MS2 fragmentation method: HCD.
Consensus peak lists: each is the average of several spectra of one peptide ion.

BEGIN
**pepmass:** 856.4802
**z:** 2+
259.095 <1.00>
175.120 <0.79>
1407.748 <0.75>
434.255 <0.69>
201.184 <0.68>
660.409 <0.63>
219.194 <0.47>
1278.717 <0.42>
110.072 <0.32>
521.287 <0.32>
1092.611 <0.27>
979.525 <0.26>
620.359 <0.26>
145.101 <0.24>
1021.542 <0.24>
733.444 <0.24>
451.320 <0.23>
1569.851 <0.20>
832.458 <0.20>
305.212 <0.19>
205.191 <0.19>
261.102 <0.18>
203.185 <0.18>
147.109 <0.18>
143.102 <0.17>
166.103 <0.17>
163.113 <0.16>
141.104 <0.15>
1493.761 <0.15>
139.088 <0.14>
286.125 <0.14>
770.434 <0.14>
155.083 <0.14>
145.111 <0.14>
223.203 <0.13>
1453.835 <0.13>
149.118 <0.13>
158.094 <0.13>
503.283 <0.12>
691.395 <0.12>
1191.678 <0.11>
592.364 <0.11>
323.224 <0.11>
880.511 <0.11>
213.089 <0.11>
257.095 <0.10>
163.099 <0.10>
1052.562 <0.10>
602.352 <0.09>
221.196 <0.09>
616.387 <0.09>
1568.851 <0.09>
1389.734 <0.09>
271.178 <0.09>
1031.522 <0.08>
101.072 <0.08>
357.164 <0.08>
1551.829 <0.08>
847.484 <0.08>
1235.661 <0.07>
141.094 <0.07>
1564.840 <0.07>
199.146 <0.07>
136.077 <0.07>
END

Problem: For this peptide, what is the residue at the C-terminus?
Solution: It is arginine (R).

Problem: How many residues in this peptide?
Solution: A total of 13 residues.

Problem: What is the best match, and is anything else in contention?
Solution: (itraq8)-ESVLFGDSTLALR
Reliability: very high, 99%

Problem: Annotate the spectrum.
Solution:
- 158.094: y1-NH3
- 175.120: y1
- 271.178: y2-NH3
- 305.212: whole tag
- 434.255: b1
- 503.283: b2-H2O
- 521.287: b2
- 592.364: a3
- 602.352: b3-H2O
- 620.359: b3
- 660.409: y6
- 733.444: b4
- 832.458: y8
- 847.484: p-H2O^2
- 880.511: b5
- 979.525: y9
- 1052.562: b7
- 1092.611: y10
- 1191.678: y11
- 1278.717: y12

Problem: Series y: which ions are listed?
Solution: y1, y6, y8, y9, y10, y11 and y12.